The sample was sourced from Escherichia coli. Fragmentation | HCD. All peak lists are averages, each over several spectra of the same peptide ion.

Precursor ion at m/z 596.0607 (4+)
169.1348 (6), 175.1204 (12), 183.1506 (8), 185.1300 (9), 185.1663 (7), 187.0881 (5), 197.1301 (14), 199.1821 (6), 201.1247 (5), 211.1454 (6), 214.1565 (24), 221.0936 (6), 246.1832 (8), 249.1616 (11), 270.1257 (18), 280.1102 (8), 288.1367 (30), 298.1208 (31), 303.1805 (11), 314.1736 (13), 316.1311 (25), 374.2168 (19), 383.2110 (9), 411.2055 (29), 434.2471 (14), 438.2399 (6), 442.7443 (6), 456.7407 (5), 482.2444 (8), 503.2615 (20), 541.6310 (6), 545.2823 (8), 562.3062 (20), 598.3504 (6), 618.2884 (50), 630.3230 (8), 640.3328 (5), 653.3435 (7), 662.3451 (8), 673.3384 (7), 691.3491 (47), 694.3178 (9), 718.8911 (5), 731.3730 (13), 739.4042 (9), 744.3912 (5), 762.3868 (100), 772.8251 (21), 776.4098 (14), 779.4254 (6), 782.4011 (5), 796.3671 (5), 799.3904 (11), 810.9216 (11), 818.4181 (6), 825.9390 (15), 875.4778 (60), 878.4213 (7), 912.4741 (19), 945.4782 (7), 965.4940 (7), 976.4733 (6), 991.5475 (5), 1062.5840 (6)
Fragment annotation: 175.1204 y1 +R, 303.1805 y3 +GA, 374.2168 y4 +A, 503.2615 y5 +E, 618.2884 y6 +D, 731.3730 y7 +I, 945.4782 y9 +DV, 799.3904 b6, 912.4741 b7 +L, 456.7407 b7++, 718.8911 b12++, 776.4098 b13++ +D, 825.9390 b14++ +V, 653.3435 b11-H2O++, 249.1616 a2, 640.3328 PDKAID internal
Shortlist:
- YINDRHLPDKAIDVIDEAGAR	very high
Modified residues: none | Formula: C103H165N31O34 | Protein match: ATP-dependent Clp protease ATP-binding subunit ClpA (clpA, P0ABH9) | Residues: 388-408 | Organism: Escherichia coli | Residues the ladder does not order: Y1-H6, P8-I12, G19-A20